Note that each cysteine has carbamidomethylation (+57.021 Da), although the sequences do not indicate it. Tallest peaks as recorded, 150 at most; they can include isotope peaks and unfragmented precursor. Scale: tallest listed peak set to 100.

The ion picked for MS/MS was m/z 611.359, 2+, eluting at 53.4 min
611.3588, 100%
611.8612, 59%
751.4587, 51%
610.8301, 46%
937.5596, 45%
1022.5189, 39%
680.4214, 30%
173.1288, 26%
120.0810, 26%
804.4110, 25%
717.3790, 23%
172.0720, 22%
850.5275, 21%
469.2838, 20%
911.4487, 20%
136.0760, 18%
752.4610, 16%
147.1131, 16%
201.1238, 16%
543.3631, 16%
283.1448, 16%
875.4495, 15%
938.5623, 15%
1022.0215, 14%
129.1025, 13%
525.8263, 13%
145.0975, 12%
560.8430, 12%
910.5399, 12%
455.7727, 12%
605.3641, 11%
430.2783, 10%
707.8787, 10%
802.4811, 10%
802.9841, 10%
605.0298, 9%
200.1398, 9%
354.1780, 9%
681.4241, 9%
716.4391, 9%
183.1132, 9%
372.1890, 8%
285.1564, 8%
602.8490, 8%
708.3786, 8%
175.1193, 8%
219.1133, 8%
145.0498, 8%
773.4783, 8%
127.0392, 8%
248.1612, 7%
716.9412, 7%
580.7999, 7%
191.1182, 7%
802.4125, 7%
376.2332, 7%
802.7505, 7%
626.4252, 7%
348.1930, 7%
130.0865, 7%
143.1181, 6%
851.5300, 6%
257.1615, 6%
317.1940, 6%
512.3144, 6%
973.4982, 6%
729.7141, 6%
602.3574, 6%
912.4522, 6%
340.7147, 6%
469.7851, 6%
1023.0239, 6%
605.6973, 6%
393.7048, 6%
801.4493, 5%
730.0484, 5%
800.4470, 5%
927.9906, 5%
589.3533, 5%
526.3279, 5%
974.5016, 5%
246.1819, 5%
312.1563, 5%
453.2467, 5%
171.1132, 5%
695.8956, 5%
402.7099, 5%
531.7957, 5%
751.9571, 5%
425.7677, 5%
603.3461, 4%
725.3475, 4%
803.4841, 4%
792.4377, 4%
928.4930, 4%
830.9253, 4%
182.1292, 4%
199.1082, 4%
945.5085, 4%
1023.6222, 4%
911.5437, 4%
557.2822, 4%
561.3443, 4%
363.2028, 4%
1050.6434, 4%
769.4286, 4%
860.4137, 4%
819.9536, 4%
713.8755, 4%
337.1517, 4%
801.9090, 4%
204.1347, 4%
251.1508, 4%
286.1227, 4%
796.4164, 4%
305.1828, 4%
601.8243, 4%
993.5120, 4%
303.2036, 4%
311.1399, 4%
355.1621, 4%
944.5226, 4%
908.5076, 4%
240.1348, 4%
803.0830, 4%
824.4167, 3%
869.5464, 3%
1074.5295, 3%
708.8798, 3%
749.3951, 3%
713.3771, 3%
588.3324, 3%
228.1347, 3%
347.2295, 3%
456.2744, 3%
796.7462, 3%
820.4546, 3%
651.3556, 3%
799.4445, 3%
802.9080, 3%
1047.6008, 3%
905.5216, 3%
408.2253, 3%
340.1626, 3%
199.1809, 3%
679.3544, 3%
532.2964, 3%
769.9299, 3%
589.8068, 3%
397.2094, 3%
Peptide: GNISVAHLLAAR
ID confidence: 99%
Elemental formula: C53H92N18O15; Monoisotopic mass: 1220.6990 Da; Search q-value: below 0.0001; Neutral mass: 1220.703 Da
Peak assignments: b2 at 172.0720; y1 at 175.1193; a3 at 257.1615; b3 at 285.1564; y3 at 317.1940; y6++ at 340.7147; b4-H2O at 354.1780; b4-NH3 at 355.1621; b4 at 372.1890; y7++ at 376.2332; y8++ at 425.7677; y4 at 430.2783; b5-H2O at 453.2467; y9++ at 469.2838; y9++ isotope at 469.7851; y10++ at 525.8263; y10++ isotope at 526.3279; y5 at 543.3631; precursor-H2O++ at 602.3574; precursor-NH3++ at 602.8490; precursor-NH3++ isotope at 603.3461; precursor++ at 611.3588; precursor++ isotope at 611.8612; a7 at 651.3556; b7 at 679.3544; y6 at 680.4214; y6 isotope at 681.4241; y7 at 751.4587; y7 isotope at 752.4610; b8 at 792.4377; y8 at 850.5275; y8 isotope at 851.5300; b9 at 905.5216; y9 at 937.5596; y9 isotope at 938.5623; b11 at 1047.6008; y10 at 1050.6434
Further peaks fit a co-eluting peptide: SIFASPESVTGK (2+), giving y1 at 147.1131; b2 at 201.1238; y2 at 204.1347; y3 at 305.1828; b3 at 348.1930; y7 at 717.3790; y8 at 804.4110; y9 at 875.4495; y10 at 1022.5189

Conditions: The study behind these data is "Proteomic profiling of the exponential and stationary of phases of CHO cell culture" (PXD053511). The analysed material came from Cricetulus griseus. Sample conditions: strain: CHO-K1GS (non-antibody producing); material: cell pellet; medium: CD FortiCHO with 4 mM L-glutamine; treatment: cycloheximide before harvest; dose: 100 µg/ml for 5 min; time: 96 h (exponential phase). Peptides were produced with trypsin as the protease. Data were collected with HCD fragmentation on Orbitrap Eclipse.